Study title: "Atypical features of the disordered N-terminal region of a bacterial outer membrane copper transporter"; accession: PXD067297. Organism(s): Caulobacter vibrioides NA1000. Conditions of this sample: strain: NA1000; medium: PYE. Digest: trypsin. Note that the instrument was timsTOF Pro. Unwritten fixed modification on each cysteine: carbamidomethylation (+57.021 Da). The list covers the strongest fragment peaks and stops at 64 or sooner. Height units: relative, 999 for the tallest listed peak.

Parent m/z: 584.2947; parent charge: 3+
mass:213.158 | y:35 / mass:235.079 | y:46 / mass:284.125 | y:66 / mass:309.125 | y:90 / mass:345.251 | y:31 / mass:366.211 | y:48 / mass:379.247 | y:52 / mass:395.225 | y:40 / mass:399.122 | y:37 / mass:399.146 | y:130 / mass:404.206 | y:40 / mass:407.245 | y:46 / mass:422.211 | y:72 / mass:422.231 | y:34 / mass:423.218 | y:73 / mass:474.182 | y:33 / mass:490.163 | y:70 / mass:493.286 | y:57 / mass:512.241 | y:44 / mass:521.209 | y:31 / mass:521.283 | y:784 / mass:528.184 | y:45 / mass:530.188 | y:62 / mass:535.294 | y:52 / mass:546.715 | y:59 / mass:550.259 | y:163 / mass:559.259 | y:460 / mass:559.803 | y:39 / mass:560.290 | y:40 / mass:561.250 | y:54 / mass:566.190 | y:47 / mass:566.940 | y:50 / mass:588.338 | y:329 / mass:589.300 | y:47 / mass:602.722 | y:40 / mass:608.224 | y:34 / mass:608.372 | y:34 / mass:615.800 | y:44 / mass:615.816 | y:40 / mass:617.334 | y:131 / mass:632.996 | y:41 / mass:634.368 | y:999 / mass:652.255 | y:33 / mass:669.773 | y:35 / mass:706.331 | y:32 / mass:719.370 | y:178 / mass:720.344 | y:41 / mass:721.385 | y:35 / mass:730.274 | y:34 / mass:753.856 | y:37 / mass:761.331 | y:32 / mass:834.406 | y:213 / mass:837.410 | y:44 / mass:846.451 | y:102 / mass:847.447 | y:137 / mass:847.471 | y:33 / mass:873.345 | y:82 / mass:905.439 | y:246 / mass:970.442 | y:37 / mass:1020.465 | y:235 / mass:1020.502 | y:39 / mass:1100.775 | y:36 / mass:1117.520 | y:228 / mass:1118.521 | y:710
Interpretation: NHGIVLPDADMDQVVK (prob. 99%)
Modified residues: none
Chemical formula: C75H123N21O25S
Backbone bonds with an ion: 10 of 15
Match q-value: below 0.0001
Protein: methylmalonate-semialdehyde dehydrogenase (CoA acylating) (CCNA_02357, A0A0H3CA89)
Taxon: Caulobacter vibrioides
Observed mass: 1749.862 Da
Residues the ladder does not order: N1-G3, D12-Q13, V14-K16
Explained peaks: 345.251 (y3); 588.338 (y5); 719.370 (y6); 834.406 (y7); 905.439 (y8); 1020.465 (y9); 1117.520 (y10); 559.259 (y10^2); 615.800 (y11^2); 309.125 (b3); 422.211 (b4); 521.283 (b5); 634.368 (b6); 366.211 (b7^2); 846.451 (b8); 550.259 (y10-H2O^2); 235.079 (b2-NH3); 404.206 (b4-H2O); 617.334 (b6-NH3); 493.286 (a5); 213.158 (int IV); 284.125 (int PDA); 490.163 (int DMDQ); 530.188 (int PDADM)